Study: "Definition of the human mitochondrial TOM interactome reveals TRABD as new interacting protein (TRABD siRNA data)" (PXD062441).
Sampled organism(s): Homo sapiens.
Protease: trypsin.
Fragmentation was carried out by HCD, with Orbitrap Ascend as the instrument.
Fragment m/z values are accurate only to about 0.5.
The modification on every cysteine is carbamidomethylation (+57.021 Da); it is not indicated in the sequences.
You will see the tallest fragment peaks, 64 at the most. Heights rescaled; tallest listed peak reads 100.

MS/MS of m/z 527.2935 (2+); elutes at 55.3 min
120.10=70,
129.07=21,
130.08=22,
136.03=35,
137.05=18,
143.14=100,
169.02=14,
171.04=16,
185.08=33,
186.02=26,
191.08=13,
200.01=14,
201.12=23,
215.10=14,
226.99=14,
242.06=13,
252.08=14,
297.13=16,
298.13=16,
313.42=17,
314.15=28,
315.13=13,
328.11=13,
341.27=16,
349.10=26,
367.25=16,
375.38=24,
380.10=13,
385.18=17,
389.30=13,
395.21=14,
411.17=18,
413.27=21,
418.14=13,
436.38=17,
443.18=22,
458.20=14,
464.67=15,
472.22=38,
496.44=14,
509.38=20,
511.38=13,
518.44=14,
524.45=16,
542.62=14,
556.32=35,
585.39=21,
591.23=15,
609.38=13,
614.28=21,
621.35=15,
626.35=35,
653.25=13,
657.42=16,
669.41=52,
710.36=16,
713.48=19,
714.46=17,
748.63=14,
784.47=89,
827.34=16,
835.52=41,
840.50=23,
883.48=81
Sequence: GIVDLIEER(+10.01)
How sure: 99%
Molecular formula: C39[13C]6H78N8[15N]4O16
Monoisotopic mass: 1052.5741 Da
Matched intensity: 35%
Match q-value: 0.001
From protein: Elongation factor G, mitochondrial (GFM1, Q96RP9)
Residues: 213-221
Protein's organism: Homo sapiens
Measured neutral mass: 1052.572 Da
Residues the ladder does not order: G1-I2
What each peak is: [(143.14, "a(2)"), (784.47, "y(6)"), (883.48, "y(7)"), (669.41, "y(5)"), (556.32, "y(4)"), (185.08, "y(1)"), (314.15, "y(2)"), (443.18, "y(3)"), (385.18, "b(4)"), (297.13, "y(2)-NH3"), (367.25, "b(4)-H2O"), (171.04, "b(2)"), (518.44, "precursor-H2O++"), (252.08, "b(3)-H2O")]